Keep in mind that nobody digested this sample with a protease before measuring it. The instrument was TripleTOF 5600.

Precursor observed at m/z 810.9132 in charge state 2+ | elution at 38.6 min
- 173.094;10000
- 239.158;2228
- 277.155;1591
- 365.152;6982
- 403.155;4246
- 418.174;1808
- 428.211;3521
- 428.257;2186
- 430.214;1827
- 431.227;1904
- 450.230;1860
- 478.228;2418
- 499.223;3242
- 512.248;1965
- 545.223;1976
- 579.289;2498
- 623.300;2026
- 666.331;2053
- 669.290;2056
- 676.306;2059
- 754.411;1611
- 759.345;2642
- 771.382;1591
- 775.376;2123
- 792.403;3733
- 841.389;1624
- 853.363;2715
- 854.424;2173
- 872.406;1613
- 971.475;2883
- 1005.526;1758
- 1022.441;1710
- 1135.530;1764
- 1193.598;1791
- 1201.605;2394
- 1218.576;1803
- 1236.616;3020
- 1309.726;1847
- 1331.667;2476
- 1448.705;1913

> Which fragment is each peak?
y2: 173.094
b3: 365.152
b4: 478.228
b5: 579.289
b7: 792.403
b9: 1022.441
b10: 1135.530
b11: 1236.616
b13: 1448.705
b6-NH3: 676.306
b7-NH3: 775.376
b11-H2O: 1218.576
b12-H2O: 1331.667
internal YL: 277.155
internal LTNV: 428.257

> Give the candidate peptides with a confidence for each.
SNYLTNVDDITLVPG
Confidence: confident